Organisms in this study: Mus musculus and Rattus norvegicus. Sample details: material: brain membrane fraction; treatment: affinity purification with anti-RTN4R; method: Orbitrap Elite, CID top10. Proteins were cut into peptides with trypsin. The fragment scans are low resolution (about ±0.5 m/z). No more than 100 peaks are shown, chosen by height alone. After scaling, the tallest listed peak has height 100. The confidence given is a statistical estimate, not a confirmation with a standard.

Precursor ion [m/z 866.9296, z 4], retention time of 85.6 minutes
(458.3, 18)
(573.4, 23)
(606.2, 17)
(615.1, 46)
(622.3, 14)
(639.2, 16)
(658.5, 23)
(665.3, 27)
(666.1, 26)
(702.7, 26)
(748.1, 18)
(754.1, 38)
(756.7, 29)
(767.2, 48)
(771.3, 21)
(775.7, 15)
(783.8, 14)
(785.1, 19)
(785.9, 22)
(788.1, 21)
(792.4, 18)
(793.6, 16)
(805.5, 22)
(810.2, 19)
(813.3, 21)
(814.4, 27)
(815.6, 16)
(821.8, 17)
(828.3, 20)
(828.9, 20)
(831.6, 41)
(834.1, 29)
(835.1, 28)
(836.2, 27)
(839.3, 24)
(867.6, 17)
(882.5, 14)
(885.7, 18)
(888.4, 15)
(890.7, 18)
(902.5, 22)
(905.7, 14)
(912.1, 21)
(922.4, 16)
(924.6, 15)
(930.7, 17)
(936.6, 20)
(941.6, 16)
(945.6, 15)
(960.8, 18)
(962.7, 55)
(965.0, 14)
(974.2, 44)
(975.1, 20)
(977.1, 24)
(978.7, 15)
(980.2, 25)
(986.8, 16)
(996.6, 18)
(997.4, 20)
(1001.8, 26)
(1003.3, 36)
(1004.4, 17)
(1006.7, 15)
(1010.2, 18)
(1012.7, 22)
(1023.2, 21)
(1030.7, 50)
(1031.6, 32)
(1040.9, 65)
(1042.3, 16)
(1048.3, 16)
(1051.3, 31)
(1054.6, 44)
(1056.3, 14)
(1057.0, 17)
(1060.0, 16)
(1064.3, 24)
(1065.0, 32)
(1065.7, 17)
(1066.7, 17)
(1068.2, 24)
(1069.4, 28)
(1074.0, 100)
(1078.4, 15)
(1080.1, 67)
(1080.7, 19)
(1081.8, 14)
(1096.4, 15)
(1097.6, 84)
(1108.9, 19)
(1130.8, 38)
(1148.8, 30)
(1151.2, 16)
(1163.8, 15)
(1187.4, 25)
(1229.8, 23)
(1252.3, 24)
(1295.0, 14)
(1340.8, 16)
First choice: LH(cam)DSISEEGFHYLVFDLVTGGELFEDIVAR
Probability: 25%
Not ruled out: (cam)-LHDSISEEGFHYLVFDLVTGGELFEDIVAR (15%); LHDSISE(cam)EGFHYLVFDLVTGGELFEDIVAR (10%); LHD(cam)SISEEGFHYLVFDLVTGGELFEDIVAR (10%)
Too few site-determining ions to place the modification firmly.
Observed mass: 3463.689 Da
Ion assignments (top candidate):
1074.0: b(28) 3+
1097.6: b(29) 3+
1080.1: b(18) 2+
1040.9: b(27) 3+
962.7: y(8)
1030.7: b(17) 2+
974.2: b(16) 2+
754.1: b(19) 3+
1130.8: b(19) 2+
1003.3: b(26) 3+
1148.8: y(10)
1252.3: b(22) 2+
839.3: b(7)
573.4: y(5)
458.3: y(4)